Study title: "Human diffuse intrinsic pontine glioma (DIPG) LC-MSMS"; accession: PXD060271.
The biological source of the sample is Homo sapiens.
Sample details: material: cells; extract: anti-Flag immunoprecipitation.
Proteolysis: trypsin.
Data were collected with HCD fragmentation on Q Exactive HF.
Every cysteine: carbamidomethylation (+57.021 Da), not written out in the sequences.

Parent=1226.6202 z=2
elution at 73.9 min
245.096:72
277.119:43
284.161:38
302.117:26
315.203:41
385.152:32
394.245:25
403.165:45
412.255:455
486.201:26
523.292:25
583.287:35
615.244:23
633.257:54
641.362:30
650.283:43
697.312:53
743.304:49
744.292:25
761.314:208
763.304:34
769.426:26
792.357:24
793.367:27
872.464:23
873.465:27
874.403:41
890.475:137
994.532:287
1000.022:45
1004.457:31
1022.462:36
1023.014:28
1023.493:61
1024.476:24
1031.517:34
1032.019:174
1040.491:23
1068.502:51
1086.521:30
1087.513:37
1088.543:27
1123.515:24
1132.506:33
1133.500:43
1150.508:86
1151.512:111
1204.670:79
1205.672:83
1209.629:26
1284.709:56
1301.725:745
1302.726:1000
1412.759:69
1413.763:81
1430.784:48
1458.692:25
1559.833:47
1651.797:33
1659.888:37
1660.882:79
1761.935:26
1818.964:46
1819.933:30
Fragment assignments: 315.203 y3 +PAK; 412.255 y4 +P; 641.362 y6 +TQ; 769.426 y7 +Q; 994.532 y9 +PQ; 1204.670 y11 +PL; 1301.725 y12 +P; 1430.784 y13 +Q[Deamidated]; 1559.833 y14 +E; 1660.882 y15 +T; 1761.935 y16 +T; 1032.019 y19++ +PM[Oxidation]G; 1088.543 y20++ +L; 277.119 b2 +FE; 792.357 b7; 1022.462 b9 +TE; 1151.512 b10 +Q[Deamidated]; 1458.692 b13 +PPL; 394.245 y4-H2O; 523.292 y5-NH3; 1284.709 y12-NH3; 1412.759 y13-H2O; 1413.763 y13-NH3; 872.464 y16-H2O++; 1023.014 y19-H2O++; 1023.493 y19-NH3++; 1004.457 b9-H2O; 1133.500 b10-H2O; 245.096 int. PM[Oxidation]; 302.117 int. PM[Oxidation]G; 403.165 int. PM[Oxidation]GT; 583.287 int. PQQTQ; 633.257 int. PM[Oxidation]GTTE; 1205.672 y11 13C; 1302.726 y12 13C
Best match: FELPM[Oxidation]GTTEQ[Deamidated]PPLPQQTQPPAK (confidence 0.50); alternatively FELPM[Oxidation]GTTEQPPLPQQTQPPAK selected as M+1 (confidence 0.05); alternatively anything else (confidence 0.45)
The 1 Da shift has two readings: isotope or deamidation.